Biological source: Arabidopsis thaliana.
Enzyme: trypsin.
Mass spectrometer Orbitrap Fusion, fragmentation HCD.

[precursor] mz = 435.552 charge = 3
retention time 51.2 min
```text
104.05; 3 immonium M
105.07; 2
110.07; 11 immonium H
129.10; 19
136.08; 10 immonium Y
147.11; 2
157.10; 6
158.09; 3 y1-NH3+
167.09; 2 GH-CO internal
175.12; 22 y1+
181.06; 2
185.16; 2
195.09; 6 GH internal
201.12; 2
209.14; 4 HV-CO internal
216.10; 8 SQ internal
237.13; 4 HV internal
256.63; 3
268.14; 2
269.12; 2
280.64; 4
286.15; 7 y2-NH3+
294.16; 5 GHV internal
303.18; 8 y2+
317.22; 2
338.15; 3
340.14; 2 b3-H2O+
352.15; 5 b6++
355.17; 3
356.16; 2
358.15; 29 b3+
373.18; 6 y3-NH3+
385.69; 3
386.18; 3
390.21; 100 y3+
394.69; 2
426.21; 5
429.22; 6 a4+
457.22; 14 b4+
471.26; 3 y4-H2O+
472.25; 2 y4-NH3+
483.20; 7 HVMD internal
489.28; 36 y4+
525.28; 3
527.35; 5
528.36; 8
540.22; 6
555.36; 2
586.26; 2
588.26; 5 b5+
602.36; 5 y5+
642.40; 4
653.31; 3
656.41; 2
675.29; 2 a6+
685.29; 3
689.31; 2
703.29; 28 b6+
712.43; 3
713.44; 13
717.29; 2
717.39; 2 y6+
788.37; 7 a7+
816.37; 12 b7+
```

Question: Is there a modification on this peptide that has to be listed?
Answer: No modification to report.

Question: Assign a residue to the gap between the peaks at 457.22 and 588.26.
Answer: For a gap of 131.04, the match is methionine (M), with residue mass 131.04.

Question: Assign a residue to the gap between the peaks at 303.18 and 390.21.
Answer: Delta = 87.03; match: serine (S) (residue mass 87.03).

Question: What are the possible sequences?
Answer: YGHVMDLVSQR, confident